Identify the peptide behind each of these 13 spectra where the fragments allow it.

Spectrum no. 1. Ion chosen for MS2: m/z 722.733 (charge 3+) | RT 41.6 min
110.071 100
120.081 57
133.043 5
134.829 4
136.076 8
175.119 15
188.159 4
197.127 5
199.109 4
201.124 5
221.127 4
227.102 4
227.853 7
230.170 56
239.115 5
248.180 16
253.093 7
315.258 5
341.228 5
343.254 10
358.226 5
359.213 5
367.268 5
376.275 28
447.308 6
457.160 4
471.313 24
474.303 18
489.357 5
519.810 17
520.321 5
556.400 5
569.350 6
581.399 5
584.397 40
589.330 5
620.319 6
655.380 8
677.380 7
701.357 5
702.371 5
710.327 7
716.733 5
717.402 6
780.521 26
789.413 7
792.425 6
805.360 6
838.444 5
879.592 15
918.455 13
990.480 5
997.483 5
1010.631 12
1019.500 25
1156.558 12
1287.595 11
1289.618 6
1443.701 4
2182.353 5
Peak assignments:
y1 +R 175.119
y4 +VSL 474.303
y5 +D 589.330
y7 +AE 789.413
y8 +E 918.455
y9 +T 1019.500
y10 +H 1156.558
y11 +M 1287.595
b1 +[TMT6plex]-I 343.254
b2 +Q 471.313
b3 +L 584.397
b5 +PV 780.521
b6 +V 879.592
b7 +M 1010.631
a1 315.258
a3 556.400
p-18^3 716.733
internal PV 197.127
internal SL 201.124
internal HT 239.115
H immonium 110.071
cleaved tag 230.170
Plausible peptides:
1. [TMT6plex]-IQLPVVMHTEAEDVSLR (very strong)
Modifications: a TMT 6/10/11-plex tag on the N-terminus; Chemical formula: C92[13C]4H161N24[15N]O29S; Share of listed intensity explained: 58%; Bonds covered: 12 of 16; Measured neutral mass: 2165.177 Da; Stretches of unproven order: P4-V5, A11-E12, V14-L16

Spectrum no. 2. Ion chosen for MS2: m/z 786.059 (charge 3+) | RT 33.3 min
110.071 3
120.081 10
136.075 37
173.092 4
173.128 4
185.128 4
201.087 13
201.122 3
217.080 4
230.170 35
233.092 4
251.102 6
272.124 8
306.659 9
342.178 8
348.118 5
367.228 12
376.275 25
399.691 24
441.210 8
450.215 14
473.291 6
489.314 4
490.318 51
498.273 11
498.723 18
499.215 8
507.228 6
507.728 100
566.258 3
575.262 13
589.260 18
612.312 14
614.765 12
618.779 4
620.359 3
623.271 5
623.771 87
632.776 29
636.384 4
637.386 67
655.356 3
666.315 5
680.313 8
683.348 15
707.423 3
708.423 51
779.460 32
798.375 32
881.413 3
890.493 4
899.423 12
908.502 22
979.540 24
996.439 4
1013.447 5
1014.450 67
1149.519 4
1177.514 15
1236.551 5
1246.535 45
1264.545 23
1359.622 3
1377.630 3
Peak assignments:
y1 +K[TMT6plex] 376.275
y2 +N 490.318
y3 +F 637.386
y4 +A 708.423
y5 +A 779.460
y6 +E 908.502
y7 +A 979.540
b1 +[TMT6plex]-H 367.228
b2 +M 498.273
b3 +N 612.312
b3^2 306.659
b4 +A 683.348
b4^2 342.178
b5 +D 798.375
b5^2 399.691
b6 +T 899.423
b6^2 450.215
b7 +D 1014.450
b7^2 507.728
b8 +Y 1177.514
b8^2 589.260
b9 +S 1264.545
b9^2 632.776
b10 +I 1377.630
y2-17 473.291
y3-17 620.359
y6-18 890.493
b4-17 666.315
b6-18 881.413
b6-18^2 441.210
b7-18 996.439
b7-18^2 498.723
b7-17^2 499.215
b9-18 1246.535
b9-18^2 623.771
b10-18 1359.622
b10-18^2 680.313
a4 655.356
a8 1149.519
a9 1236.551
internal AE-28 173.092
internal SI-28 173.128
internal IA 185.128
internal AE 201.087
internal SI 201.122
internal DT 217.080
internal YS-18 233.092
internal YS 251.102
internal AEA 272.124
H immonium 110.071
F immonium 120.081
Y immonium 136.075
cleaved tag 230.170
Plausible peptides:
1. [TMT6plex]-HMNADTDYSIAEAAFNK[TMT6plex] (very strong)
Modifications: a TMT 6/10/11-plex tag on the N-terminus and a TMT 6/10/11-plex tag on K17; Chemical formula: C97[13C]8H160N24[15N]2O33S; Share of listed intensity explained: 94%; Bonds covered: 16 of 16; Measured neutral mass: 2355.155 Da; Stretches of unproven order: none

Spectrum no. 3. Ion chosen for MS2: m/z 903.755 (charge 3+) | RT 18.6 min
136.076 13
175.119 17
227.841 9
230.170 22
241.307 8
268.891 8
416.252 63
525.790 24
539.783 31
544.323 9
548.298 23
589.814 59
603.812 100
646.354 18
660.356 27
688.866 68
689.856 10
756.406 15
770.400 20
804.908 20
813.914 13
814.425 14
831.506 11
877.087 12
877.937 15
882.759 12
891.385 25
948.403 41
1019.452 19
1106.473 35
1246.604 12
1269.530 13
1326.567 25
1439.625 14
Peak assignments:
y1 +R 175.119
b3^2 +[TMT6plex]-K[TMT6plex]ED 416.252
b5^2 +SC[Carbamidomethyl] 539.783
b6^2 +Q 603.812
b7^2 +L 660.356
b8^2 +G 688.866
b9^2 +Y 770.400
b10^2 +S 813.914
b12^2 +AG 877.937
y8-64 891.385
y9-64 948.403
y11-64 1106.473
y12-64 1269.530
b10-18^2 804.908
Y immonium 136.076
cleaved tag 230.170
Plausible peptides:
1. [TMT6plex]-K[TMT6plex]EDSC[Carbamidomethyl]QLGYSAGPC[Carbamidomethyl]MGM[Oxidation]TSR (weak)
2. [TMT6plex]-K[TMT6plex]EDSC[Carbamidomethyl]QLGYSAGPC[Carbamidomethyl]M[Oxidation]GMTSR (weak)
Measured neutral mass: 2708.243 Da

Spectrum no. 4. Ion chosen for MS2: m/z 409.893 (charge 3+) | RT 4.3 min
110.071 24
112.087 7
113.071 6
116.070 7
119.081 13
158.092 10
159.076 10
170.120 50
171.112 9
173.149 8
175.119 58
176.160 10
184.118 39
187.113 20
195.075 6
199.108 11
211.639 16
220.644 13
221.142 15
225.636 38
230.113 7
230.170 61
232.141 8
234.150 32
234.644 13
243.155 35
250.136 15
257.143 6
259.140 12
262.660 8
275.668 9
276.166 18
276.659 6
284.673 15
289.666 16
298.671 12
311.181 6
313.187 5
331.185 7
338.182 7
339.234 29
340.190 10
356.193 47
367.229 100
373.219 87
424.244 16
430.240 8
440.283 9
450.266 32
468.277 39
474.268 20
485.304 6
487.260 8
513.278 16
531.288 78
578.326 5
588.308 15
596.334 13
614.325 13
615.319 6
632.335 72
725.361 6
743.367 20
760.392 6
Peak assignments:
y1 +R 175.119
y2 +T 276.166
y3 +P 373.219
y3^2 187.113
y4 +T 474.268
y5 +G 531.288
y6 +T 632.335
y7 +Q 760.392
b1 +[TMT6plex]-H 367.229
b1^2 184.118
b2 +T 468.277
b2^2 234.644
b3 +Q 596.334
b3^2 298.671
y1-17 158.092
y2-17 259.140
y3-17 356.193
y5-18 513.278
y5-18^2 257.143
y6-18 614.325
y7-17 743.367
b2-18 450.266
b2-18^2 225.636
b3-18 578.326
b3-18^2 289.666
b4-18^2 340.190
a1 339.234
a2 440.283
internal TG 159.076
internal TP-28 171.112
internal TP 199.108
internal TQ 230.113
H immonium 110.071
R-17 immonium 112.087
cleaved tag 230.170
Plausible peptides:
1. [TMT6plex]-HTQTGTPTR (very strong)
Modifications: a TMT 6/10/11-plex tag on the N-terminus; Chemical formula: C48[13C]4H87N16[15N]O17; Share of listed intensity explained: 73%; Bonds covered: 8 of 8; Measured neutral mass: 1226.657 Da; Stretches of unproven order: none

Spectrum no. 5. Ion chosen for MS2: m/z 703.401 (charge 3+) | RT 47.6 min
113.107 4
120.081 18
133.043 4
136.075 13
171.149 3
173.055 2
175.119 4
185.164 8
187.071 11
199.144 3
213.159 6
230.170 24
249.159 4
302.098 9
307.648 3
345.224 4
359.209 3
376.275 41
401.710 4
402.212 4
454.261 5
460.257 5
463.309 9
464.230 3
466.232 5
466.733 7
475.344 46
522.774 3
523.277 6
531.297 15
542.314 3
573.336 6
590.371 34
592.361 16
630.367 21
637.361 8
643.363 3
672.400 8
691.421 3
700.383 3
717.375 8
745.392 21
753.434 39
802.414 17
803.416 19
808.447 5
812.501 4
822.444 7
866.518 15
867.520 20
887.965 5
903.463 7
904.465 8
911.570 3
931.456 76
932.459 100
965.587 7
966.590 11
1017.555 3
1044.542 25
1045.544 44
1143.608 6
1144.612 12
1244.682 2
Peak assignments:
y1 +K[TMT6plex] 376.275
y2 +V 475.344
y3 +D 590.371
y4 +Y 753.434
y5 +L 866.518
y6 +V 965.587
b1 +[TMT6plex]-E 359.209
b2 +T 460.257
b3 +A 531.297
b4 +V 630.367
b5 +D 745.392
b6 +G 802.414
b7 +E 931.456
b8 +L 1044.542
b9 +V 1143.608
a7 903.463
internal VV-28 171.149
internal DG 173.055
internal LV-28 185.164
internal GE 187.071
internal VV 199.144
internal LV 213.159
internal DGE 302.098
Y immonium 136.075
cleaved tag 230.170
Plausible peptides:
1. [TMT6plex]-ETAVDGELVVLYDVK[TMT6plex] (very strong)
Modifications: a TMT 6/10/11-plex tag on the N-terminus and a TMT 6/10/11-plex tag on K15; Chemical formula: C90[13C]8H160N18[15N]2O30; Share of listed intensity explained: 54%; Bonds covered: 14 of 14; Measured neutral mass: 2107.181 Da; Stretches of unproven order: none

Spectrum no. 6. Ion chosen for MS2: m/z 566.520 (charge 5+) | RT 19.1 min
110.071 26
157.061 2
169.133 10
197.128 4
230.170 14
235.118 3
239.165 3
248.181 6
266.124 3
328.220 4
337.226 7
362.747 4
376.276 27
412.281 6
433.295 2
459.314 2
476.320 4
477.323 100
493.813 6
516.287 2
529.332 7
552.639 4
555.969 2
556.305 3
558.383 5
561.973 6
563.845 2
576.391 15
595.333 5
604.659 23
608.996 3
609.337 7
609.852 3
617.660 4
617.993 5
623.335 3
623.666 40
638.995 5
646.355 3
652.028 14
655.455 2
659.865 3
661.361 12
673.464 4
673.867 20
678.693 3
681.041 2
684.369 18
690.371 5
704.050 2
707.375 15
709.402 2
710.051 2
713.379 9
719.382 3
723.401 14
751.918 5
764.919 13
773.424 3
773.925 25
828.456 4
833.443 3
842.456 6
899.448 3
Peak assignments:
y1 +K[TMT6plex] 376.276
y2 +T 477.323
y2^2 239.165
y3 +V 576.391
y4^2 +P 337.226
b2^2 +[TMT6plex]-HK[TMT6plex] 362.747
b3^2 +V 412.281
b4^2 +Y 493.813
b5^2 +A 529.332
b7^2 +C[Carbamidomethyl]E 673.867
b8^2 +V 723.401
b9^2 +T 773.925
b9^3 516.287
b10^2 +H 842.456
b10^3 561.973
b11^3 +Q 604.659
b12^3 +G 623.666
b13^3 +L 661.361
b14^3 +S 690.371
b15^3 +S 719.382
y2-18 459.314
y3-18 558.383
y4-18^2 328.220
b9-18^2 764.919
b10-18^2 833.443
internal PV-28 169.133
internal PV 197.128
internal HQ 266.124
H immonium 110.071
cleaved tag 230.170
Plausible peptides:
1. [TMT6plex]-HK[TMT6plex]VYAC[Carbamidomethyl]EVTHQGLSSPVTK[TMT6plex] (very strong)
Modifications: a TMT 6/10/11-plex tag on the N-terminus, a TMT 6/10/11-plex tag on K2, carbamidomethylation on C6 and a TMT 6/10/11-plex tag on K19; Chemical formula: C117[13C]12H209N30[15N]3O35S; Share of listed intensity explained: 72%; Bonds covered: 16 of 18; Measured neutral mass: 2827.564 Da; Stretches of unproven order: H1-K2, C6-E7

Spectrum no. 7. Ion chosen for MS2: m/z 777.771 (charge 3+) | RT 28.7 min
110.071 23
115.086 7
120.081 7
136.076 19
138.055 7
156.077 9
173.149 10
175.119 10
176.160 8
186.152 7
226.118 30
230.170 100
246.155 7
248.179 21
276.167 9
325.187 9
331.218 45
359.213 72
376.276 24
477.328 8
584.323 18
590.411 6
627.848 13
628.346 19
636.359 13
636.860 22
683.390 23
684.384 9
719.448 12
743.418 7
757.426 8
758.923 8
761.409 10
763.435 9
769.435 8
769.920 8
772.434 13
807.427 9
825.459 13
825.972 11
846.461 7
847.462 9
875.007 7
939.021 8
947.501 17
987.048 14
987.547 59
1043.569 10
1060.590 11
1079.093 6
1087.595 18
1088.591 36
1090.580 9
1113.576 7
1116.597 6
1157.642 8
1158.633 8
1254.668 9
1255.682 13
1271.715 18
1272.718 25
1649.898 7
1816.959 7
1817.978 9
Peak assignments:
y1 +K[TMT6plex] 376.276
y2 +T 477.328
y3 +L 590.411
y4 +E 719.448
y9 1271.715
y9^2 636.359
y11^2 +TL 743.418
y15^2 987.048
b1 +[TMT6plex]-E 359.213
b3 +PQ 584.323
b4 +V 683.390
b5 +Y 846.461
b6 +T 947.501
b7 +L 1060.590
b8 +P 1157.642
y9-17^2 627.848
y10-17^2 684.384
b7-17 1043.569
a1 331.218
internal PQV 325.187
Y immonium 136.076
cleaved tag 230.170
y9-17^2 iso1 628.346
y9 iso1 1272.718
Plausible peptides:
1. [TMT6plex]-EPQVYTLPPSRDELTK[TMT6plex] (very strong)
Modifications: a TMT 6/10/11-plex tag on the N-terminus and a TMT 6/10/11-plex tag on K16; Chemical formula: C99[13C]8H173N23[15N]2O32; Share of listed intensity explained: 51%; Bonds covered: 11 of 15; Measured neutral mass: 2330.291 Da; Stretches of unproven order: P2-Q3, P9-D12

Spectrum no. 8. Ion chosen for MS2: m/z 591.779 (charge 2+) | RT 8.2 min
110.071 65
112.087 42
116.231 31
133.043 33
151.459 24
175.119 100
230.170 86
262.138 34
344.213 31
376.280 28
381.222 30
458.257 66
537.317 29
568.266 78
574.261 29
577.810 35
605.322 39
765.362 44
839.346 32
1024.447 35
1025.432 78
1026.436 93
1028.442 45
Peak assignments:
y1 +R 175.119
y7 839.346
b1 +[TMT6plex]-N 344.213
b3 +GG 458.257
b4 +F 605.322
b5 +C[Carbamidomethyl] 765.362
R-17 immonium 112.087
C(cam) immonium 133.043
cleaved tag 230.170
Plausible peptides:
1. [TMT6plex]-NGGFC[Carbamidomethyl]NER (very strong)
Modifications: a TMT 6/10/11-plex tag on the N-terminus and carbamidomethylation on C5; Chemical formula: C45[13C]4H76N15[15N]O16S; Share of listed intensity explained: 43%; Bonds covered: 5 of 7; Measured neutral mass: 1181.543 Da; Stretches of unproven order: N6-E7

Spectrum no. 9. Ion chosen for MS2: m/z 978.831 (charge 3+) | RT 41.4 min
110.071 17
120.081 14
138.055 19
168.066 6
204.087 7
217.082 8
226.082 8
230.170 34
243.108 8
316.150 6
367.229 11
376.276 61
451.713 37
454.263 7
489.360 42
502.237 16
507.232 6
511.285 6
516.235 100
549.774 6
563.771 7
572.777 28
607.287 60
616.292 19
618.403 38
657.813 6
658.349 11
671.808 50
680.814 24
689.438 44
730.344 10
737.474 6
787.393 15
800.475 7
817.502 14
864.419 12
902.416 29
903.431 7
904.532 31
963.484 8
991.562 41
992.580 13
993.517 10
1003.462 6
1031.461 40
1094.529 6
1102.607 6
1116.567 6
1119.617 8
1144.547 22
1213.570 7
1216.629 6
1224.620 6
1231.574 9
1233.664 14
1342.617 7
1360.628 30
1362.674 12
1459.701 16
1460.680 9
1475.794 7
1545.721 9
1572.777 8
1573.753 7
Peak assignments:
y1 +K[TMT6plex] 376.276
y2 +L 489.360
y3 +E 618.403
y4 +A 689.438
y5 +Q 817.502
y6 +S 904.532
y7 +S 991.562
y8 +Q 1119.617
y9 +N 1233.664
y11 +LE 1475.794
b1 +[TMT6plex]-H 367.229
b2 +S 454.263
b3 +G 511.285
b4 +F 658.349
b5 +E 787.393
b6 +D 902.416
b6^2 451.713
b7 +E 1031.461
b7^2 516.235
b8 +L 1144.547
b8^2 572.777
b9 +S 1231.574
b9^2 616.292
b10 +E 1360.628
b10^2 680.814
b11 +V 1459.701
b11^2 730.344
b12 +L 1572.777
y5-17 800.475
y8-17 1102.607
y9-17 1216.629
b7-18^2 507.232
b8-18^2 563.771
b9-18 1213.570
b9-18^2 607.287
b10-18 1342.617
b10-18^2 671.808
a7 1003.462
internal SE 217.082
internal NQ 243.108
internal SEV 316.150
H immonium 110.071
F immonium 120.081
cleaved tag 230.170
Plausible peptides:
1. [TMT6plex]-HSGFEDELSEVLENQSSQAELK[TMT6plex] (very strong)
Modifications: a TMT 6/10/11-plex tag on the N-terminus and a TMT 6/10/11-plex tag on K22; Chemical formula: C120[13C]8H202N30[15N]2O46; Share of listed intensity explained: 85%; Bonds covered: 21 of 21; Measured neutral mass: 2933.471 Da; Stretches of unproven order: none

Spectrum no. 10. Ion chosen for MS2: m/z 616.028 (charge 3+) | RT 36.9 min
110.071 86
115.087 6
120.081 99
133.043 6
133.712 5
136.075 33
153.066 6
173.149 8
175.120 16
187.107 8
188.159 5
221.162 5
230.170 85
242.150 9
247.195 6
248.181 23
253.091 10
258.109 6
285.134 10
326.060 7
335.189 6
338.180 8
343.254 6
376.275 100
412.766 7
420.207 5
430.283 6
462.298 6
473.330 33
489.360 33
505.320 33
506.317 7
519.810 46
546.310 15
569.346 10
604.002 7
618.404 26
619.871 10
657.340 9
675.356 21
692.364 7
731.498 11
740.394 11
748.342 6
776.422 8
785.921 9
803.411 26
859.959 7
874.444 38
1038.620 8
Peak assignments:
y1 +K[TMT6plex] 376.275
y2 +E 505.320
y3 +L 618.404
y4 +L 731.498
y5^2 +Q 430.283
b3 +[TMT6plex]-QST 546.310
b4 +E 675.356
b5 +Q 803.411
b6 +A 874.444
b4-18 657.340
cleaved tag 230.170
Plausible peptides:
1. [TMT6plex]-QSTEQAIQLLEK[TMT6plex] (very strong)
Modifications: a TMT 6/10/11-plex tag on the N-terminus and a TMT 6/10/11-plex tag on K12; Chemical formula: C75[13C]8H142N18[15N]2O26; Share of listed intensity explained: 38%; Bonds covered: 9 of 11; Measured neutral mass: 1845.062 Da; Stretches of unproven order: Q1-T3

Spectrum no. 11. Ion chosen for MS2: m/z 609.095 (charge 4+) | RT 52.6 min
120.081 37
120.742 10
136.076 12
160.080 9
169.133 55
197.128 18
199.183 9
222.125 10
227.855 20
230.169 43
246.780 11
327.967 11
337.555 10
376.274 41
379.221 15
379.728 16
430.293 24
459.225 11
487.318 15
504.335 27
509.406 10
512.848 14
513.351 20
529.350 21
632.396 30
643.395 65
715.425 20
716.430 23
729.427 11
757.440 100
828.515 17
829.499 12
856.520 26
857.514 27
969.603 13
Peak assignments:
y1 +K[TMT6plex] 376.274
y2 +Q 504.335
y3 +Q 632.396
b2 +[TMT6plex]-IS 430.293
b3 +V 529.350
b4 +N 643.395
b5 +N 757.440
b6 +V 856.520
b7 +L 969.603
a6 828.515
internal PV-28 169.133
internal PV 197.128
internal PVFD 459.225
F immonium 120.081
cleaved tag 230.169
Plausible peptides:
1. [TMT6plex]-ISVNNVLPVFDNLM[Oxidation]QQK[TMT6plex] (very strong)
Modifications: a TMT 6/10/11-plex tag on the N-terminus, oxidation on M14 and a TMT 6/10/11-plex tag on K17; Chemical formula: C103[13C]8H183N25[15N]2O31S; Share of listed intensity explained: 65%; Bonds covered: 9 of 16; Measured neutral mass: 2432.351 Da; Stretches of unproven order: I1-S2, P8-M14

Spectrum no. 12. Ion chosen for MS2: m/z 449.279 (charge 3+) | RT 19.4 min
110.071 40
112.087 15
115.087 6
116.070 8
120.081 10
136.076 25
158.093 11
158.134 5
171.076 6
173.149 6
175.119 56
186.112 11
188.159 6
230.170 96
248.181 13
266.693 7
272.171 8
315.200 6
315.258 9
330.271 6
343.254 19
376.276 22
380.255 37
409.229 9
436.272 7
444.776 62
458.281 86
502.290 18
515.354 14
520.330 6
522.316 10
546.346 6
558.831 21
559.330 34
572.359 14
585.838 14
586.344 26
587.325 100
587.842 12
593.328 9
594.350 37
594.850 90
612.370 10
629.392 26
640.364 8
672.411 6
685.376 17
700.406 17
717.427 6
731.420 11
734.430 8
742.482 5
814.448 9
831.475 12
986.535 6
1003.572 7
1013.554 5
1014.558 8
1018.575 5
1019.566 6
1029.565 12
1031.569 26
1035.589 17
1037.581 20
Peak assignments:
y1 +R 175.119
y2^2 +K[TMT6plex] 266.693
y4^2 +LN 380.255
y5^2 +E 444.776
y6 +D 1003.572
y6^2 502.290
b1 +[TMT6plex]-L 343.254
b2 +D 458.281
b3 +E 587.325
b4 +L 700.406
b5 +N 814.448
y1-17 158.093
y2-17 515.354
y3-17 629.392
y3-17^2 315.200
y4-17 742.482
a1 315.258
a3 559.330
a4 672.411
R-17 immonium 112.087
cleaved tag 230.170
Plausible peptides:
1. [TMT6plex]-LDELNK[TMT6plex]R (very strong)
Modifications: a TMT 6/10/11-plex tag on the N-terminus and a TMT 6/10/11-plex tag on K6; Chemical formula: C53[13C]8H106N14[15N]2O17; Share of listed intensity explained: 51%; Bonds covered: 6 of 6; Measured neutral mass: 1344.815 Da; Stretches of unproven order: none

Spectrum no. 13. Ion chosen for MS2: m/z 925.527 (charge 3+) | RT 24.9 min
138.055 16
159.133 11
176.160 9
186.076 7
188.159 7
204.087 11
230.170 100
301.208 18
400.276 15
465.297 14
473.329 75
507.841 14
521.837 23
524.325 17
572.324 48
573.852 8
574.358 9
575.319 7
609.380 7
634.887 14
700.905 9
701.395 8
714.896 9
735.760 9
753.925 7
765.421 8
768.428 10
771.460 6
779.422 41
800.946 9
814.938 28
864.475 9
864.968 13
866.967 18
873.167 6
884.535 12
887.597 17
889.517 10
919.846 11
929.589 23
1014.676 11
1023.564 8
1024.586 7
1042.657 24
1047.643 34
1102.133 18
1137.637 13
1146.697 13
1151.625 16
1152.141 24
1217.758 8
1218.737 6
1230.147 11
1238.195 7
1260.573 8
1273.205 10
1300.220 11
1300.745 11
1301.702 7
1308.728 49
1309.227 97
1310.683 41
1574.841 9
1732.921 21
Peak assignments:
y2 +PK[TMT6plex] 473.329
y4 +GK[TMT6plex] 887.597
y5 +C[Carbamidomethyl] 1047.643
y5^2 524.325
y6 +V 1146.697
y6^2 573.852
y7 +A 1217.758
y7^2 609.380
y9^2 +C[Carbamidomethyl]E 753.925
y11 +PE 1732.921
y11^2 866.967
y13^2 +K[TMT6plex]L 1102.133
b1 +[TMT6plex]-A 301.208
b2 +V 400.276
b4 +GD 572.324
b5 +K[TMT6plex] 929.589
b5^2 465.297
b6 +L 1042.657
b6^2 521.837
b8^2 +PE 634.887
b9^2 +C[Carbamidomethyl] 714.896
b10^2 +E 779.422
b11^2 +A 814.938
b12^2 +V 864.475
b15^2 +C[Carbamidomethyl]GK[TMT6plex] 1151.625
a6 1014.676
p-17^3 919.846
internal C[Carbamidomethyl]GK[TMT6plex] 575.319
cleaved tag 230.170
y6^2 iso1 574.358
Plausible peptides:
1. [TMT6plex]-AVGDK[TMT6plex]LPEC[Carbamidomethyl]EAVC[Carbamidomethyl]GK[TMT6plex]PK[TMT6plex] (very strong)
Modifications: a TMT 6/10/11-plex tag on the N-terminus, a TMT 6/10/11-plex tag on K5, carbamidomethylation on C9, carbamidomethylation on C13, a TMT 6/10/11-plex tag on K15 and a TMT 6/10/11-plex tag on K17; Chemical formula: C110[13C]16H212N26[15N]4O34S2; Share of listed intensity explained: 57%; Bonds covered: 12 of 16; Measured neutral mass: 2773.559 Da; Stretches of unproven order: G3-D4, P7-E8, G14-K15, P16-K17

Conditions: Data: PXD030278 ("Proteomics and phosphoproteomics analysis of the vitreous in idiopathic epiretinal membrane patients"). In terms of species, the sample is from Homo sapiens. Sample details: material: vitreous humor. Digestion: trypsin. How were the spectra acquired? On Orbitrap Exploris 480, using HCD.